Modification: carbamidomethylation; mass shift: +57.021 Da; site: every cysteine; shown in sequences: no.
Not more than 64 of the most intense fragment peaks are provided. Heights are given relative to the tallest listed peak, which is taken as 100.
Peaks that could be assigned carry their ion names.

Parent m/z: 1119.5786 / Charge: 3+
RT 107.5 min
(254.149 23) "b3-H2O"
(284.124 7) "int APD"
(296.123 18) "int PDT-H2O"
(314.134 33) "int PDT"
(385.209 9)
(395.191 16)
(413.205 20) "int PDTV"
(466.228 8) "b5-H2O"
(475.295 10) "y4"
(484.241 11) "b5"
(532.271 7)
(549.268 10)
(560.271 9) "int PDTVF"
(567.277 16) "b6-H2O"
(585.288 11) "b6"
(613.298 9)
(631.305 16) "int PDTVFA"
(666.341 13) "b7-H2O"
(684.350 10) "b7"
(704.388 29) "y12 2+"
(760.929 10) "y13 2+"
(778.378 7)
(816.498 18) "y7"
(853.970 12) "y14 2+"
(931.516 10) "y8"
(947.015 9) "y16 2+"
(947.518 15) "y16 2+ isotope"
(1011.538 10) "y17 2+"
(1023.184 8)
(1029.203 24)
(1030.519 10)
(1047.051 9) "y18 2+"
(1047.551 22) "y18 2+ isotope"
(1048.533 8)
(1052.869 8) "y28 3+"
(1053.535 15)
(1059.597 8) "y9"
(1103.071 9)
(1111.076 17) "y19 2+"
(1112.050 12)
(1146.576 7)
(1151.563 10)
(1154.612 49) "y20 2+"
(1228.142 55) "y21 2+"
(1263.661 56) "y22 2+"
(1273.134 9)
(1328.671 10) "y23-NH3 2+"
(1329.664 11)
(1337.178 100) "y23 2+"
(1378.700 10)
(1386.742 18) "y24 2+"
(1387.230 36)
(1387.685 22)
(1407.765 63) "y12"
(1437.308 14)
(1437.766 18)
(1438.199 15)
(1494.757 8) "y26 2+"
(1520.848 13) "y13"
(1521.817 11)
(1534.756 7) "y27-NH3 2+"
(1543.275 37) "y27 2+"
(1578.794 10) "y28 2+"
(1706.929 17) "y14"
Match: VTAPDTVFAFSQAESVWLPNHKDVLETARK
Est. probability: 99%
Alternative assignments: -
Mods: none; Molecular formula: C152H234N40O46; Calculated monoisotopic mass: 3355.7201 Da; Error: -1.8 ppm; Bonds covered: 20 of 29; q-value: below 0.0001; Protein: Pyruvate dehydrogenase (E1 subunit beta) (BATR1942_05065, A0ABN3ZBK5); Taxon: Bacillus atrophaeus; Order taken from the database: V1-T2, S15-V16, P19-H21, V24-E26, T27-K30

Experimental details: The sample analysed here came from Bacillus atrophaeus ATCC 9372. The sample: strain: ATCC 9372; material: spores; extract: SDS-PAGE single band, trypsin digest. Cleavage enzyme: trypsin. For these measurements the instrument was Q Exactive HF.